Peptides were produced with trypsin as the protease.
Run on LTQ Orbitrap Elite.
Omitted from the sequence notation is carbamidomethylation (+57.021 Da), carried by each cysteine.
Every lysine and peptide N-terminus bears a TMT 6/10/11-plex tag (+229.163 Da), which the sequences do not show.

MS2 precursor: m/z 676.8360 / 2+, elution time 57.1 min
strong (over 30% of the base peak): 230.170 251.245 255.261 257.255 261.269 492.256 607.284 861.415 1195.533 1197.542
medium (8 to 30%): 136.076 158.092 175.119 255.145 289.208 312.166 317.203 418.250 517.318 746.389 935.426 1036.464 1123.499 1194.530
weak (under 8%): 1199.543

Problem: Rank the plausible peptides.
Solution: {"STVNDDYGPR": "99%"}

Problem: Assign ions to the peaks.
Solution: y1+ = 175.119, y4+ = 492.256, y5+ = 607.284, y8+ = 935.426, y9+ = 1036.464, b1+ = 317.203, b2+ = 418.250, b3+ = 517.318, b5+ = 746.389, b6+ = 861.415, y1-NH3+ = 158.092, y2-NH3+ = 255.145, y3-NH3+ = 312.166, a1+ = 289.208, immonium Y = 136.076, cleaved tag = 230.170

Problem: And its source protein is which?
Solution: Uncharacterized protein (MGAL_10B023232, A0A8B6H5N1), residues 259 to 268.

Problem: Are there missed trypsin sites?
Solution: None were missed.